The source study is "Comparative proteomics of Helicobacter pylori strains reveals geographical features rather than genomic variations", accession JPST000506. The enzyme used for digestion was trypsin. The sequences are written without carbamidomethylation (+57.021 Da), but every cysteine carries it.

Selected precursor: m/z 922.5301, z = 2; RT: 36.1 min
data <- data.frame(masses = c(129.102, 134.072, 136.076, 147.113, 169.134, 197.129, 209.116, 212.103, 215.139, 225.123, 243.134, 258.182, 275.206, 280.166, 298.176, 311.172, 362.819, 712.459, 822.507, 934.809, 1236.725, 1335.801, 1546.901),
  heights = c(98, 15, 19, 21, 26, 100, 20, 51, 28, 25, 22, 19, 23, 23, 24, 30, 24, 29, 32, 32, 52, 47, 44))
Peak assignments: y1 +K 147.11; y2 +K 275.21; y7 822.51; y11 1236.73; y14 +PNV 1546.90; b2 +VP 197.13; b3 +T 298.18; y1-H2O 129.10; y2-NH3 258.18; b3-H2O 280.17; a2 169.13; int PN 212.10; int PNV 311.17
Putative peptide: VPTPNVSLVDLSLSFKK
Conf.: 90%
Modified residues: none; Formula: C85H142N20O25; Explained intensity: 68%; Bond coverage: 6 of 16